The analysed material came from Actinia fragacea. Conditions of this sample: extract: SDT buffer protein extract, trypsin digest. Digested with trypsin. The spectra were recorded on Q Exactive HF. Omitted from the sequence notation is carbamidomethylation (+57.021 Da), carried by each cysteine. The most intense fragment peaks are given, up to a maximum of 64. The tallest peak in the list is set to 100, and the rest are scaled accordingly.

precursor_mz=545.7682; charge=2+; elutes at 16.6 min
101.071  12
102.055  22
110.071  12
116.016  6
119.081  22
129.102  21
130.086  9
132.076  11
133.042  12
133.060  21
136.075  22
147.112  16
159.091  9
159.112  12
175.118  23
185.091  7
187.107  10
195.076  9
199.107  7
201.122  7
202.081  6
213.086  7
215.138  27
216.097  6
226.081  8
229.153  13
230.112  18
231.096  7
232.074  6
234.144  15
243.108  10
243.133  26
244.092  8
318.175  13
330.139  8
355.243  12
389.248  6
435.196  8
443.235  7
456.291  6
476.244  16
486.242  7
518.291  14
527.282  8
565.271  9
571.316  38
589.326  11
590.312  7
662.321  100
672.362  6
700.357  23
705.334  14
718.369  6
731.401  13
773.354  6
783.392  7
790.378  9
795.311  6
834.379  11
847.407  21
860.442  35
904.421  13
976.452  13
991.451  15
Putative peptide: VSNQPFQDR - 99%
Mods: none; Monoisotopic mass: 1089.5203 Da; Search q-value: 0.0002; Neutral mass: 1089.522 Da; Peptide ends: one end was not made by the enzyme
Peak assignments:
* 101.071 = Imm-Q
* 159.112 = a2
* 175.118 = y1
* 187.107 = b2
* 330.139 = internal SNQ
* 565.271 = y4
* 662.321 = y5
* 773.354 = y6-NH3
* 790.378 = y6
* 904.421 = y7
* 991.451 = y8